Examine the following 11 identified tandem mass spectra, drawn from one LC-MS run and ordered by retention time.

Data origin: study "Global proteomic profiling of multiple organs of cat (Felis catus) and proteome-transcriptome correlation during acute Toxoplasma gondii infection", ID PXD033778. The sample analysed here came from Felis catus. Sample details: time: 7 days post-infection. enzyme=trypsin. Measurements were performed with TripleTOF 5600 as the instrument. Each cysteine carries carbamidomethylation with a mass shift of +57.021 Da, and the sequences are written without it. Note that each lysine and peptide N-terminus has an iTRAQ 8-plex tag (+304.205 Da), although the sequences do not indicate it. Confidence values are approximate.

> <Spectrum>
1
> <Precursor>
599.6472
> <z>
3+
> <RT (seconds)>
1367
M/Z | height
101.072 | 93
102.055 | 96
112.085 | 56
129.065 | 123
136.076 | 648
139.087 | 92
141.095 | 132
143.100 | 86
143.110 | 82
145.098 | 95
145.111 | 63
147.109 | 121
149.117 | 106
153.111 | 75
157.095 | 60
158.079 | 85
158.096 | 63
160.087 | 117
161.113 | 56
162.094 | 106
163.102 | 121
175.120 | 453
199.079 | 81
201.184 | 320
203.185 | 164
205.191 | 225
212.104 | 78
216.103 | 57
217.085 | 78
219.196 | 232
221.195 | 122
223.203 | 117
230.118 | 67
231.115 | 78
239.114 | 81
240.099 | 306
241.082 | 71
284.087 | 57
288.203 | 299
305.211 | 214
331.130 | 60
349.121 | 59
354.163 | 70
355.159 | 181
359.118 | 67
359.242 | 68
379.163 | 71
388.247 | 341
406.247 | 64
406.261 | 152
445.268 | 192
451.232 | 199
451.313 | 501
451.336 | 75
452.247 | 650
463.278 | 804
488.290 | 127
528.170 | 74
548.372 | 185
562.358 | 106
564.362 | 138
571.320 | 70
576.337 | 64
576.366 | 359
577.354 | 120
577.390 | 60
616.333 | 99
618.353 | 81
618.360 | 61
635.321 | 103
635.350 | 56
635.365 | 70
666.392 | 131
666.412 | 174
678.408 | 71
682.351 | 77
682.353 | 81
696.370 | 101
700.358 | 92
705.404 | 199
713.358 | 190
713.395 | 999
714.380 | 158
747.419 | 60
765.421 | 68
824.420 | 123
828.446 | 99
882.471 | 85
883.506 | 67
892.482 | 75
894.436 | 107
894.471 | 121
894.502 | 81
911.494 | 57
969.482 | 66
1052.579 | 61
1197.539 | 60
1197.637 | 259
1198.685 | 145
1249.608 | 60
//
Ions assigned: Imm-Q = 101.072; Imm-E = 102.055; y1 = 175.120; tag ion = 305.211; y3 = 359.242; b1 = 452.247; y4 = 488.290; a2 = 571.320; y5 = 616.333; b3-H2O = 682.353; y6-NH3 = 696.370; b3 = 700.358; y6 = 713.395; y7-NH3 = 824.420; b5-CH4SO = 892.482
Sequence: M(ox)FTQQQPQELAR
Probability: 99%
Monoisotopic mass: 1795.9194 Da; Mass error: +0.2 ppm; Backbone bonds with an ion: 7 of 11; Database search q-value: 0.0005; Precursor neutral mass: 1795.920 Da

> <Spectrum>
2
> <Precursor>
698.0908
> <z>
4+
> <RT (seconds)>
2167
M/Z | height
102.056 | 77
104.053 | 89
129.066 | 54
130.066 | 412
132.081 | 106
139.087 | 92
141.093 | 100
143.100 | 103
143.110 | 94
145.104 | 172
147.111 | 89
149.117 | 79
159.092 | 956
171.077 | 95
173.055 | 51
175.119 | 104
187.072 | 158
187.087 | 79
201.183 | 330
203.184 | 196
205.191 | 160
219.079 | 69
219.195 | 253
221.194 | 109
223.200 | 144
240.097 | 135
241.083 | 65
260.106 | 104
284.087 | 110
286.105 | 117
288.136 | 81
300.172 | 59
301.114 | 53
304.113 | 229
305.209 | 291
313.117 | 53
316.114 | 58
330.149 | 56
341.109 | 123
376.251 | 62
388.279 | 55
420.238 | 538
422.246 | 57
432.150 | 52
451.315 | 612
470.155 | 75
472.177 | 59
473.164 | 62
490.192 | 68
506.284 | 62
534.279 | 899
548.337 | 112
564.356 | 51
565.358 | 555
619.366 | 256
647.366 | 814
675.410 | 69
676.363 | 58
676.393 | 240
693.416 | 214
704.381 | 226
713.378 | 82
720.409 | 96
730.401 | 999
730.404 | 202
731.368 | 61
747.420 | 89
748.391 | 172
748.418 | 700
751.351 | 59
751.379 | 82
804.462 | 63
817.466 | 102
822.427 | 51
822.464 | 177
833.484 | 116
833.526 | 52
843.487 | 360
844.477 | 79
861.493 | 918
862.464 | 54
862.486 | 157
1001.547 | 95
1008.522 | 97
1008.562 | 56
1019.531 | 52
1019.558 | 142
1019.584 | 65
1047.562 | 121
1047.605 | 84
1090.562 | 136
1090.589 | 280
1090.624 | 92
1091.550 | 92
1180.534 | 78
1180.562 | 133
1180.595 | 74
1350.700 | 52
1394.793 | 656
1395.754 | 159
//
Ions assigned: Imm-M = 104.053; Imm-W = 159.092; internal GD = 173.055; internal GE = 187.072; internal MQ = 260.106; internal LW = 300.172; internal QGD = 301.114; internal TSD = 304.113; tag ion = 305.209; internal GEE = 316.114; b1 = 420.238; internal DMQG = 432.150; y1 = 451.315; internal WTSD = 490.192; a2 = 506.284; b2 = 534.279; y2-NH3 = 548.337; y2 = 565.358; a3 = 619.366; b3 = 647.366; y3-H2O = 675.410; y3-NH3 = 676.393; y3 = 693.416; b4-H2O = 730.404; b4 = 748.418; y4-H2O = 804.462; y4 = 822.464; b5-H2O = 843.487; b5-NH3 = 844.477; b5 = 861.493; y6 = 1008.522; a6 = 1019.584; b6 = 1047.562; y8 = 1180.562; b9 = 1350.700
Sequence: DNLTLWTSDMQGDGEEQNK
Probability: 99%
Monoisotopic mass: 2788.3435 Da; Mass error: -3.4 ppm; Backbone bonds with an ion: 13 of 18; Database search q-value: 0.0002; Precursor neutral mass: 2788.334 Da

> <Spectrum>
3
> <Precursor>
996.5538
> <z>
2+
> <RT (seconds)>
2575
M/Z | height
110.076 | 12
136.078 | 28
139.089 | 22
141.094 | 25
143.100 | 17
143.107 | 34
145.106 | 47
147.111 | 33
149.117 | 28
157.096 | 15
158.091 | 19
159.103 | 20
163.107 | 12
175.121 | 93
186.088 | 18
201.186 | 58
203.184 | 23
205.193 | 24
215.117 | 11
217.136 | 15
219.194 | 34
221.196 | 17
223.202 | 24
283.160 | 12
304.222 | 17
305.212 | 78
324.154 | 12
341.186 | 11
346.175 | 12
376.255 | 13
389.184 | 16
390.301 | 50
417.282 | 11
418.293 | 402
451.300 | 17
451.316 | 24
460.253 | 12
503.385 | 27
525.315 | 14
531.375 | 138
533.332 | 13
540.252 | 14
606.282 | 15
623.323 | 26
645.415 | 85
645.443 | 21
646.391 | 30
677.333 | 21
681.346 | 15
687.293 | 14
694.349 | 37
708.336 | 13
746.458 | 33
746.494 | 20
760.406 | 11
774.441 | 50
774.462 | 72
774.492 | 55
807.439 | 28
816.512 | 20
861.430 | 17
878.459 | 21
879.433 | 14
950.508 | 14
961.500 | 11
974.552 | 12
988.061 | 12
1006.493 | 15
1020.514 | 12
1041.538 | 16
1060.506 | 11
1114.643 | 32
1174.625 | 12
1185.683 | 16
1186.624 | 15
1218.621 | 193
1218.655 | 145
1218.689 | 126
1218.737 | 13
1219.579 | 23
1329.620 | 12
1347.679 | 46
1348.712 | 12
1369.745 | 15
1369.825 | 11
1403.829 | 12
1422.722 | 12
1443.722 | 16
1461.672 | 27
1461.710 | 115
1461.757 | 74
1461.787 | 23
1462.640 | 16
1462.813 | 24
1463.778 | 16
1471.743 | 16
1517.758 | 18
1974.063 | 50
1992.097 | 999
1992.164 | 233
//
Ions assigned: Imm-Y = 136.078; y1-NH3 = 158.091; y1 = 175.121; tag ion = 305.212; a1 = 390.301; b1 = 418.293; y4 = 460.253; a2 = 503.385; b2 = 531.375; y5-NH3 = 606.282; y5 = 623.323; b3 = 645.415; y6-NH3 = 677.333; y6 = 694.349; b4 = 774.462; y7 = 807.439; y8-NH3 = 861.430; y8 = 878.459; prec-NH3(2+) = 988.061; b8 = 1114.643; b9 = 1185.683; y12 = 1218.655; y13 = 1347.679; b11 = 1369.825; y14-H2O = 1443.722; y14 = 1461.710; prec = 1992.097
Sequence: IINEPTAAAIAYGLDR
Probability: 99%
Monoisotopic mass: 1991.0994 Da; Mass error: -3.2 ppm; Backbone bonds with an ion: 10 of 15; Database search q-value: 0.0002; Precursor neutral mass: 1991.093 Da

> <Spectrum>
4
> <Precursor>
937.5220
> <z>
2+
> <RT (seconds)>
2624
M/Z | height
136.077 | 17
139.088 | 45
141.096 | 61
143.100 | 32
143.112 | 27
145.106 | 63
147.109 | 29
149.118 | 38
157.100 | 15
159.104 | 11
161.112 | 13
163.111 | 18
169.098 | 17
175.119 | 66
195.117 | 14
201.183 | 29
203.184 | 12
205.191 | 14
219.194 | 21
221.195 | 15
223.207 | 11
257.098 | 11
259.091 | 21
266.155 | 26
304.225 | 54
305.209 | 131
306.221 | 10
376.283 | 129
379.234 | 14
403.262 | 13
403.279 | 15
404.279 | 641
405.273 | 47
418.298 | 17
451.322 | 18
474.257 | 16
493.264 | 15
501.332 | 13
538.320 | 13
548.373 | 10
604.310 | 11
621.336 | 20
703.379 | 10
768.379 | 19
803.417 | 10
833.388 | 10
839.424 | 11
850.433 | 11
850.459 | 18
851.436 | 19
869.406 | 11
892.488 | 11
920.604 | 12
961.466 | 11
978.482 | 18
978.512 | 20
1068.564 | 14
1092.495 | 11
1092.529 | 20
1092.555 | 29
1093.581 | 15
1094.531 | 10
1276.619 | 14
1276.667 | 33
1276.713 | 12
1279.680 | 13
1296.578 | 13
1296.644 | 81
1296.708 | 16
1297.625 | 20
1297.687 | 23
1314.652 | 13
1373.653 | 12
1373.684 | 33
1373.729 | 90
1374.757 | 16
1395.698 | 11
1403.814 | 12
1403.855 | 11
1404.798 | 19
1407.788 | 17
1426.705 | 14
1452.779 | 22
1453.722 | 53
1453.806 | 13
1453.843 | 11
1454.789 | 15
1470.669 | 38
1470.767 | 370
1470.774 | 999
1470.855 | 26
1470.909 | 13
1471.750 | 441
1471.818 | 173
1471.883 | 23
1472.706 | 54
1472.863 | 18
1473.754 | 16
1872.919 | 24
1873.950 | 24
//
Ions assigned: y1 = 175.119; a1 = 376.283; internal PPAI = 379.234; b1 = 404.279; b2 = 501.332; internal PPAINQ = 621.336; y6 = 703.379; y7 = 850.433; y8-NH3 = 961.466; y8 = 978.512; y9 = 1092.555; y11 = 1276.667; y12 = 1373.729; y13-H2O = 1452.779; y13-NH3 = 1453.722; b11-H2O = 1453.806; b11-NH3 = 1454.789; y13 = 1470.767; b11 = 1471.818
Sequence: VPPAINQFTQALDR
Probability: 99%
Monoisotopic mass: 1873.0365 Da; Mass error: -3.7 ppm; Backbone bonds with an ion: 9 of 13; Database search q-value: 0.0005; Precursor neutral mass: 1873.029 Da

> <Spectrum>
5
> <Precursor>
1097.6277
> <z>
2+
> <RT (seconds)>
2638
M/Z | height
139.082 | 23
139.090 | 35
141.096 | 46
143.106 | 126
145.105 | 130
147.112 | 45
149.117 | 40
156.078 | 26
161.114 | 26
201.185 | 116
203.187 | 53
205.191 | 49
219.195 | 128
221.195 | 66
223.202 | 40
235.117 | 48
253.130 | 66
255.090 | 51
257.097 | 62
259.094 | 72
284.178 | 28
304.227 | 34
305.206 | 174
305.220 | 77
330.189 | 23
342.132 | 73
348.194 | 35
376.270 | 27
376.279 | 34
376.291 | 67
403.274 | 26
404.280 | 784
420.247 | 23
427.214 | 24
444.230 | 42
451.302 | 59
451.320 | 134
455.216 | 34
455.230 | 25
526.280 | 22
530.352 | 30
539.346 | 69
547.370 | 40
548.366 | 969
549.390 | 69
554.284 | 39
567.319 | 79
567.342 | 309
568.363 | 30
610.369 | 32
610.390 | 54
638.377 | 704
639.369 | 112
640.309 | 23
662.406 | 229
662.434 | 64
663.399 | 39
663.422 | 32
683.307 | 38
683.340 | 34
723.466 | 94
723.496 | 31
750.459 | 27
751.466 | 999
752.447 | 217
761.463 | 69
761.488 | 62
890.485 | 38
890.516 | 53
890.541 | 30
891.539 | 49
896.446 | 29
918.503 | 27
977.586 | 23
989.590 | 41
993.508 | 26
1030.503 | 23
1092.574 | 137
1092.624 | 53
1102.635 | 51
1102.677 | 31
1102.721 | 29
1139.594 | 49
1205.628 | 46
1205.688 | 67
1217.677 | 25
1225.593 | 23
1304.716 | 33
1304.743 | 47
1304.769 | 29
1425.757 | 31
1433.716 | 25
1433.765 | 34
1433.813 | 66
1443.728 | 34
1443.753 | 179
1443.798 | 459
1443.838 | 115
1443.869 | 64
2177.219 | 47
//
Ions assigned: a1 = 376.291; b1 = 404.280; y1 = 451.320; a2 = 539.346; y2 = 548.366; internal PEDLV = 554.284; b2 = 567.342; a3 = 610.390; b3 = 638.377; y3 = 662.406; a4 = 723.466; b4 = 751.466; y4 = 761.488; y5 = 890.516; y6 = 989.590; b7 = 1092.574; y7 = 1102.677; b8 = 1205.688; b9 = 1304.743; b10 = 1433.765; y10 = 1443.798
Sequence: VYALPEDLVEVNPK
Probability: 99%
Monoisotopic mass: 2193.2506 Da; Mass error: -4.5 ppm; Backbone bonds with an ion: 11 of 13; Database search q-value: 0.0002; Precursor neutral mass: 2193.241 Da

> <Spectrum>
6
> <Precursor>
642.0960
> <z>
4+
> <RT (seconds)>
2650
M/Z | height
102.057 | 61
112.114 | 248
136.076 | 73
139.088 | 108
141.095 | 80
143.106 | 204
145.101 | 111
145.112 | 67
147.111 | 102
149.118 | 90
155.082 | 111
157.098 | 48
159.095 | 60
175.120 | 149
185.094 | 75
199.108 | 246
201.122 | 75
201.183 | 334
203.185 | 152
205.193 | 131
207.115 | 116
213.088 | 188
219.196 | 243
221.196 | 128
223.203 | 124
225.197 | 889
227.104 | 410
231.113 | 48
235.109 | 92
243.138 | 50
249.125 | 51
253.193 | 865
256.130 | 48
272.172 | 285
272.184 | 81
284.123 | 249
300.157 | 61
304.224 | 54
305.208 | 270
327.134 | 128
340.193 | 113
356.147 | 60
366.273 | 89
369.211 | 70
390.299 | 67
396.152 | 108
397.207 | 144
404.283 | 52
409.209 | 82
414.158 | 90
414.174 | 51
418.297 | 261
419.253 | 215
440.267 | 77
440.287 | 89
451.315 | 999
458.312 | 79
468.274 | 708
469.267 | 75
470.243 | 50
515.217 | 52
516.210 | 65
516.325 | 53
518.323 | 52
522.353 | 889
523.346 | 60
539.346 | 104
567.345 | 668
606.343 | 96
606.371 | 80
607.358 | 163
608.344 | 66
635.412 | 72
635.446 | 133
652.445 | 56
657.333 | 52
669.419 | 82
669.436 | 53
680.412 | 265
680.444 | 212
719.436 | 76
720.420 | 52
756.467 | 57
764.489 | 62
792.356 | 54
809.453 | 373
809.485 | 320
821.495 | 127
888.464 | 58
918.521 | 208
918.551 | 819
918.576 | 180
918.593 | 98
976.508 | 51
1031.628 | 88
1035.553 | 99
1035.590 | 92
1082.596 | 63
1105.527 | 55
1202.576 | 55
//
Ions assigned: Imm-Y = 136.076; internal PDNS = 414.158; a1 = 440.287; y1 = 451.315; b1 = 468.274; y2 = 522.353; a2 = 539.346; b2 = 567.345; a3 = 652.445; y9-NH3(2+) = 657.333; y3 = 669.419; y4 = 756.467; b4 = 809.485; b6 = 1035.553; y7 = 1082.596
Sequence: YVLEPEISFTPDNSFAK
Probability: 99%
Monoisotopic mass: 2564.3624 Da; Mass error: -2.9 ppm; Backbone bonds with an ion: 9 of 16; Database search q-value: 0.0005; Precursor neutral mass: 2564.355 Da

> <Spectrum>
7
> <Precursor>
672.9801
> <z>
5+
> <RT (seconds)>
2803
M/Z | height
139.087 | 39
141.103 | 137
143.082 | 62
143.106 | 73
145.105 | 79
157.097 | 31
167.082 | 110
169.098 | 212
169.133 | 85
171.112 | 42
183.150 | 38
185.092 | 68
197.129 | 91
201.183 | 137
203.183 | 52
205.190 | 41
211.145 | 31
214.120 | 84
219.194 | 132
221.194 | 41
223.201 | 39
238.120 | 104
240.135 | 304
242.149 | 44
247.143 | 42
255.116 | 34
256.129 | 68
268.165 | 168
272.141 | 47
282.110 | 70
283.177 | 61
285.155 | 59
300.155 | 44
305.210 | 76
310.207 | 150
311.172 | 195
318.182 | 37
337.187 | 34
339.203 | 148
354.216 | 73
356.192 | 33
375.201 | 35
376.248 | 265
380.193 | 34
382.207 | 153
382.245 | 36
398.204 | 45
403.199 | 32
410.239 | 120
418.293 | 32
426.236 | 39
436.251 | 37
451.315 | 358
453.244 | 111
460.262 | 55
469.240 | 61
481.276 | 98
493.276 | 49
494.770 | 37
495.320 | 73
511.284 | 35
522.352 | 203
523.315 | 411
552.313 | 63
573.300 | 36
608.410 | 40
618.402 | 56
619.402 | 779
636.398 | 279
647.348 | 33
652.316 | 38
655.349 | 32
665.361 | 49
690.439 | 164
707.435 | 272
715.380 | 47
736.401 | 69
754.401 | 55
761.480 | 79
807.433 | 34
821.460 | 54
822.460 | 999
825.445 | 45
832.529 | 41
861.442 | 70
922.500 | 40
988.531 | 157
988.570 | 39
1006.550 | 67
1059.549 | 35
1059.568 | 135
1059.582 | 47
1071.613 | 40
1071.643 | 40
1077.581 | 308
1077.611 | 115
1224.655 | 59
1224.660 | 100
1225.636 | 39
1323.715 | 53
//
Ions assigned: internal AP-CO = 141.103; internal AA = 143.082; internal PS-CO = 157.097; internal PS-H2O = 167.082; internal AP = 169.098; internal PV-CO = 169.133; internal VA = 171.112; internal PS = 185.092; internal PV = 197.129; internal VAA = 242.149; internal FV = 247.143; internal PSA = 256.129; internal APV = 268.165; internal AAAA = 285.155; internal LAD = 300.155; tag ion = 305.210; y3(2+) = 310.207; internal AAAP = 311.172; internal AFV = 318.182; internal AAPV = 339.203; b1 = 376.248; internal PAAAA = 382.207; internal PVAAA = 410.239; y1 = 451.315; internal PAAAAA = 453.244; a2 = 495.320; internal PVAAAT = 511.284; y2 = 522.352; b2 = 523.315; internal PSAFVA = 573.300; a3 = 608.410; y3 = 619.402; b3 = 636.398; y4 = 690.439; b4 = 707.435; y5 = 761.480; b5 = 822.460; b7-H2O = 988.531; b7 = 1006.550; b8-H2O = 1059.582; y9 = 1071.643; b8 = 1077.581; b9 = 1224.655; b10 = 1323.715
Sequence: AFLADPSAFVAAAPVAAATTAAPAAAAAPAK
Probability: 99%
Monoisotopic mass: 3359.8703 Da; Mass error: -1.8 ppm; Backbone bonds with an ion: 15 of 30; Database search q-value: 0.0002; Precursor neutral mass: 3359.864 Da

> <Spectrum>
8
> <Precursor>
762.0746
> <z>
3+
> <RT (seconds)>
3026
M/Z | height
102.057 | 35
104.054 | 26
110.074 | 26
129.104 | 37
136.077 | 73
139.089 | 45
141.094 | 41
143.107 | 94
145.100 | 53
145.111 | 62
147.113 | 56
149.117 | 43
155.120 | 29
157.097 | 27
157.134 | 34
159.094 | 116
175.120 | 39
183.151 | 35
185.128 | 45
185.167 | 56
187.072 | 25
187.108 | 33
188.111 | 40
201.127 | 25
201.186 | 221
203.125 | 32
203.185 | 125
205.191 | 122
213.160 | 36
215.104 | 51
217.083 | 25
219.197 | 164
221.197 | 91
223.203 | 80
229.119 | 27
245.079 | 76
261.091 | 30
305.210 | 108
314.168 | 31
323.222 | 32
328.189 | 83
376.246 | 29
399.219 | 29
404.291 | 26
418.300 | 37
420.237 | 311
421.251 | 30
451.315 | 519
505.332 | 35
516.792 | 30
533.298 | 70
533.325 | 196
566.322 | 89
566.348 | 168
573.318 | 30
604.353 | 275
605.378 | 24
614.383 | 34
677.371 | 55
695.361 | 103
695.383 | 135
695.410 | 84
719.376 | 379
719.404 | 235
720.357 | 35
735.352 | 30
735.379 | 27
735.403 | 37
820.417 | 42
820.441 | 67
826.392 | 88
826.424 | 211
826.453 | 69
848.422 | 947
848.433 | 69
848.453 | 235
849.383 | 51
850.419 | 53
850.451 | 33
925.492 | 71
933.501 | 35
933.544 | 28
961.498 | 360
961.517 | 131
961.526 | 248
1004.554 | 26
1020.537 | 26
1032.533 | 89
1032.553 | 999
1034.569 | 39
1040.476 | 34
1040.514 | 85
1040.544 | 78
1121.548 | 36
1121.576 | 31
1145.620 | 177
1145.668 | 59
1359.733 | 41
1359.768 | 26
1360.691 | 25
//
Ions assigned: Imm-M = 104.054; tag ion = 305.210; internal ELA = 314.168; internal ALVD = 399.219; b1 = 420.237; y1 = 451.315; a2 = 505.332; b2 = 533.325; y2 = 566.348; b3 = 604.353; y3-H2O = 677.371; y3 = 695.383; b4 = 719.376; y4 = 826.424; b5 = 848.433; y5 = 925.492; b6 = 961.517; a7 = 1004.554; b7 = 1032.553; y6 = 1040.514; y7-H2O = 1121.576; b8 = 1145.620; b10 = 1359.733
Sequence: DLADELALVDVMEDK
Probability: 99%
Monoisotopic mass: 2283.2129 Da; Mass error: -4.8 ppm; Backbone bonds with an ion: 14 of 14; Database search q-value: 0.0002; Precursor neutral mass: 2283.202 Da

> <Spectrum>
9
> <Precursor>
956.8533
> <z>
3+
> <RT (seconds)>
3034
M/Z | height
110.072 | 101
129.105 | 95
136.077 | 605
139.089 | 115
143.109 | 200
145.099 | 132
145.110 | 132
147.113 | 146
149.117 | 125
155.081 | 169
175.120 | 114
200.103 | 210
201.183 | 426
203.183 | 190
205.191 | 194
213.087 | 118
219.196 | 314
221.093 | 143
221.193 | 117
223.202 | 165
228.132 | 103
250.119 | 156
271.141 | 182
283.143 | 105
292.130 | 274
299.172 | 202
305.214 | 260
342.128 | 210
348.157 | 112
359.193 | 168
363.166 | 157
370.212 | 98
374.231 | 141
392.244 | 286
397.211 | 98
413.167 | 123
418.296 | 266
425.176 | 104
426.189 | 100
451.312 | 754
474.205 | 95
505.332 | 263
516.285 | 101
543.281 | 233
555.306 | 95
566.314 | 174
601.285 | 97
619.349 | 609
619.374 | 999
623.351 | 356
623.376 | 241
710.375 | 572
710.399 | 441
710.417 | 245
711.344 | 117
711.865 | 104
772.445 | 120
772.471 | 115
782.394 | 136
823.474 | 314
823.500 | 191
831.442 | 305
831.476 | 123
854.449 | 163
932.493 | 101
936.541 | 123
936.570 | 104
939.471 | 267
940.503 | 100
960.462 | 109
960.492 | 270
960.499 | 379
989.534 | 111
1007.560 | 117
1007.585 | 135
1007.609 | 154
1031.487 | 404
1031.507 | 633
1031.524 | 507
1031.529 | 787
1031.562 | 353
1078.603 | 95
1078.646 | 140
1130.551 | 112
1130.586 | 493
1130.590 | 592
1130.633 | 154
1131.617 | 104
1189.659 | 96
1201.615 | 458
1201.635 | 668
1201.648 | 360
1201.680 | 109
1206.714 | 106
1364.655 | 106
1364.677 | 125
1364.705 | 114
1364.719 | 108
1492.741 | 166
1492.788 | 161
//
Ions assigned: Imm-Y = 136.077; internal GAA = 200.103; internal QAA = 271.141; internal AYG = 292.130; internal AVQ = 299.172; tag ion = 305.214; internal PDE = 342.128; internal AYGA = 363.166; b1 = 392.244; internal PDEA = 413.167; y1 = 451.312; b2 = 505.332; b3 = 619.374; y3 = 623.376; y4 = 710.399; y5 = 823.474; b5 = 831.442; a6 = 932.493; y6 = 936.570; b6 = 960.492; y7 = 1007.609; b7 = 1031.529; y8 = 1078.646; b8 = 1130.590; y9-NH3 = 1189.659; b9 = 1201.635; y9 = 1206.714; b10 = 1364.705; b12 = 1492.741
Sequence: SINPDEAVAYGAAVQAAILSGDK
Probability: 99%
Monoisotopic mass: 2867.5490 Da; Mass error: -3.8 ppm; Backbone bonds with an ion: 18 of 22; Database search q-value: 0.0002; Precursor neutral mass: 2867.538 Da

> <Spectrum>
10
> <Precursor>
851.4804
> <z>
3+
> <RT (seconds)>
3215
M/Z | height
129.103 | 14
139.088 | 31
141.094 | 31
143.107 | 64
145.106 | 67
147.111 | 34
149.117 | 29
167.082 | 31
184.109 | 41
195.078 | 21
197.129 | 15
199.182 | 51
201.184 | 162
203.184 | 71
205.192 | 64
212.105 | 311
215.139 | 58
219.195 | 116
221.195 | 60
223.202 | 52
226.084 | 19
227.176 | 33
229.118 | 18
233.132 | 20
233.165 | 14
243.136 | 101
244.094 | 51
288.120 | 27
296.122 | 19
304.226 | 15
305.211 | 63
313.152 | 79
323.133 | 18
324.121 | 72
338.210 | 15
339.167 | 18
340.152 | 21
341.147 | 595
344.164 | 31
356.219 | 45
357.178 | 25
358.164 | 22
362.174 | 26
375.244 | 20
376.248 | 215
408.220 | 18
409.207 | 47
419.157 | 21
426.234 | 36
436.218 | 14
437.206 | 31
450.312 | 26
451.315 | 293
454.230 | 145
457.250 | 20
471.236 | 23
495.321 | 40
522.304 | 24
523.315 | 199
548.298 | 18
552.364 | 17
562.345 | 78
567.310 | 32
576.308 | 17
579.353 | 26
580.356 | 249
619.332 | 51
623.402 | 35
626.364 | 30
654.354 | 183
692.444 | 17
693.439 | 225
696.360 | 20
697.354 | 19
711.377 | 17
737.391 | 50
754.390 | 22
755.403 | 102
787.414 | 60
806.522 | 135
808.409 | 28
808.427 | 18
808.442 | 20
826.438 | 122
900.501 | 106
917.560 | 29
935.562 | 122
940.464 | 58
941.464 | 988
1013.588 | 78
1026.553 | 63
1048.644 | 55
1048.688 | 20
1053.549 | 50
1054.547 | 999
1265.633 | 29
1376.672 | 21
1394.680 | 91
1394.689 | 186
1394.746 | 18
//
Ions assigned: tag ion = 305.211; y1 = 451.315; b2 = 548.298; y2 = 552.364; b3 = 619.332; y3 = 623.402; b5 = 787.414; b6 = 900.501; b7 = 1013.588
Sequence: ENAPAIIFIDEIDAIATK
Probability: 90%
Monoisotopic mass: 2551.4359 Da; Mass error: -6.5 ppm; Backbone bonds with an ion: 8 of 17; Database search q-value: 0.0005; Precursor neutral mass: 2551.419 Da

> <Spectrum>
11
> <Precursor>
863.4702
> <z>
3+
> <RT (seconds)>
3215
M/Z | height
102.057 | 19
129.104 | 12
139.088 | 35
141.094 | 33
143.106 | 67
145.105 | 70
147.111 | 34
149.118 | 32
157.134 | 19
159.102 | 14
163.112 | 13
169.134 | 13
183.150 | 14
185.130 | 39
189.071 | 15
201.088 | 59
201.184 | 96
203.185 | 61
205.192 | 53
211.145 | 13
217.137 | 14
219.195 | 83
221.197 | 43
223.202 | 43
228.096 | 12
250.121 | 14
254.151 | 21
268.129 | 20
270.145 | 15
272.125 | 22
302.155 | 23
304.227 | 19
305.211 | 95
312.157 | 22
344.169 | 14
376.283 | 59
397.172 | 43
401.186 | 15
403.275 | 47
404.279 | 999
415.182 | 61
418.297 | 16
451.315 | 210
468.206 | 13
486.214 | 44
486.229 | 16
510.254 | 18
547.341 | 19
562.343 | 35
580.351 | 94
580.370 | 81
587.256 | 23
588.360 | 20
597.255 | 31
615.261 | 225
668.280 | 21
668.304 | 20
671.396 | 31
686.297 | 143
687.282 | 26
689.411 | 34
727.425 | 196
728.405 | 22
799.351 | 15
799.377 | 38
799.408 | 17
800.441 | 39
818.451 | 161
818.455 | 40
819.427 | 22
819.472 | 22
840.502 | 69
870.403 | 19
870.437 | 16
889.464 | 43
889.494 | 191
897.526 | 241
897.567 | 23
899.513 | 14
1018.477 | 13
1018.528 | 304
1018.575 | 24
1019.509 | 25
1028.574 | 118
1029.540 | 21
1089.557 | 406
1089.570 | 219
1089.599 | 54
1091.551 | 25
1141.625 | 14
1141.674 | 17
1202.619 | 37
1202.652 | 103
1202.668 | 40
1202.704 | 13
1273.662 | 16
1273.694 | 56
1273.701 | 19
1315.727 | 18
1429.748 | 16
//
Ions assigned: internal AL-CO = 157.134; internal AL = 185.130; internal EA = 201.088; internal AEA = 272.125; tag ion = 305.211; a1 = 376.283; b1 = 404.279; internal PSTE = 415.182; y1 = 451.315; y2-H2O = 562.343; y2 = 580.370; b3 = 588.360; internal PSTEAE = 615.261; b4-H2O = 671.396; b4 = 689.411; y3 = 727.425; b5-H2O = 800.441; b5 = 818.455; y4 = 840.502; b6 = 889.494; y5 = 897.526; b7 = 1018.528; y6 = 1028.574; b8 = 1089.570; y7 = 1141.674; b9 = 1202.652; b10 = 1273.694; y9 = 1315.727; b12-H2O = 1429.748
Sequence: VPSTEAEALASSLMGLFEK
Probability: 99%
Monoisotopic mass: 2587.4029 Da; Mass error: -5.4 ppm; Backbone bonds with an ion: 16 of 18; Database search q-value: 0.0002; Precursor neutral mass: 2587.389 Da